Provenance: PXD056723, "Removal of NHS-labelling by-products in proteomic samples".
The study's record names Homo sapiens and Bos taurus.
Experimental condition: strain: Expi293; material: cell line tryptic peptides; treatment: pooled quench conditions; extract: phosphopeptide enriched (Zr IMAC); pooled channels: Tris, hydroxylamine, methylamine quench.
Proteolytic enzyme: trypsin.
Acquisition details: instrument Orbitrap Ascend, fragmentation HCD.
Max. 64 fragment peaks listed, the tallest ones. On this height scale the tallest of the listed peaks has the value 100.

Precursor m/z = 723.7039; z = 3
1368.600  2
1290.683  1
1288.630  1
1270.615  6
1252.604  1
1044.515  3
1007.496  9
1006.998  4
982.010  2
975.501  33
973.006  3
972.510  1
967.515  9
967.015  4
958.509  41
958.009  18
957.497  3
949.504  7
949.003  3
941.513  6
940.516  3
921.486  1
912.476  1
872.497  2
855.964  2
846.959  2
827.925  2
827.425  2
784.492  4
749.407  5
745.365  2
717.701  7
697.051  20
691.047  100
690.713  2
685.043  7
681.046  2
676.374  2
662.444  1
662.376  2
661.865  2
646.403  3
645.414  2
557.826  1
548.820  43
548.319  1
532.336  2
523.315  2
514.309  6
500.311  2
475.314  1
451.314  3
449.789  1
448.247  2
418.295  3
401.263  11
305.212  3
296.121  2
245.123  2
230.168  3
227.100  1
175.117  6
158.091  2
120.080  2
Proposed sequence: (tmtpro)-LGGLRPES(ph)PESLTSVSR, 0.99
Modified residues: a TMTpro tag on the N-terminus and phosphorylation on S8
Molecular formula: C83[13C]7H155N24[15N]2O33P
Mass error: -12.2 ppm
Intensity explained: 61%
Backbone bonds with an ion: 12 of 16
From protein: Coiled-coil domain-containing protein 86 (CCDC86, Q9H6F5)
Neutral mass: 2168.090 Da
Order not shown by the fragments: P9-E10, L12-T13, S14-S16
Identified fragments: [(691.047, "p-98^3+"), (548.820, "b8-98^2+"), (975.501, "y9"), (401.263, "b5^2+"), (717.701, "p-18^3+"), (175.117, "y1"), (514.309, "b7^2+"), (1270.615, "y12-98"), (749.407, "y7"), (784.492, "b5-17"), (1044.515, "y10-98"), (418.295, "b1"), (305.212, "intact tag"), (957.497, "y9-18"), (949.003, "b16-98^2+"), (532.336, "b3"), (662.376, "y6"), (645.414, "b4"), (158.091, "y1-17"), (1368.600, "y12"), (827.925, "y16-98^2+ isotope"), (661.865, "b10-98^2+"), (855.964, "b14-98^2+"), (448.247, "y4"), (827.425, "y16-98^2+"), (245.123, "y2-17"), (745.365, "b11-18^2+"), (475.314, "b2"), (227.100, "int(PE)"), (449.789, "b6^2+")]